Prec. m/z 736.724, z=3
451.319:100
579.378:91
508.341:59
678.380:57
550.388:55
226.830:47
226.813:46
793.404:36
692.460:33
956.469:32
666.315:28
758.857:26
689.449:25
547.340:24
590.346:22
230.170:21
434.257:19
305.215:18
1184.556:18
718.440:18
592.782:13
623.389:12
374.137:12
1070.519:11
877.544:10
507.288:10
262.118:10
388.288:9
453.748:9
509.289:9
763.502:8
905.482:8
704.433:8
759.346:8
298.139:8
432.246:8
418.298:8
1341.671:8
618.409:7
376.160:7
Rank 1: (tmtpro)-ELMN(deam)YNNFNAIAGK(tmtpro), 0.99
Theoretical neutral mass: 2207.1542 Da
Bond coverage: 13 of 13
Taxon: Bdellovibrio bacteriovorus
Neutral mass: 2207.150 Da
What each peak is: 262.118 is int(NF), 305.215 is tag ion, 376.160 is int(NNF), 434.257 is b1, 451.319 is y1, 508.341 is y2, 547.340 is b2, 579.378 is y3, 678.380 is b3, 692.460 is y4, 763.502 is y5, 793.404 is b4, 877.544 is y6, 956.469 is b5, 1070.519 is b6, 1184.556 is b7

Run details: Protease for the digest: trypsin. Mass spectrometer: Orbitrap Fusion Lumos.